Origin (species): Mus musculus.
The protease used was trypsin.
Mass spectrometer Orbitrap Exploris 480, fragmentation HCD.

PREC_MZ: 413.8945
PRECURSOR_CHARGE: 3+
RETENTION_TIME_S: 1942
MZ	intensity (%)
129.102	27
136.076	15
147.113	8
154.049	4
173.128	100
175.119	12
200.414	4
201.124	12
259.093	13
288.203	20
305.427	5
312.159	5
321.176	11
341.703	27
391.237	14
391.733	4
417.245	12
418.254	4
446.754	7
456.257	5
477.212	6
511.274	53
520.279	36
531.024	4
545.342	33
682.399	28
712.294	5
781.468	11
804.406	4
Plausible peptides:
  SIEEVHKEIR 99%
Modifications: none
Matched intensity: 78%
Species: Mus musculus
Precursor neutral mass: 1238.662 Da
Ion assignments: 173.128 = a2, 511.274 = y8-H2O^2+, 520.279 = y8^2+, 545.342 = y4, 682.399 = y5, 341.703 = y5^2+, 288.203 = y2, 391.237 = y6^2+, 259.093 = int. EE, 175.119 = y1, 417.245 = y3, 201.124 = b2, 781.468 = y6, 446.754 = y7-H2O^2+, 312.159 = b3-H2O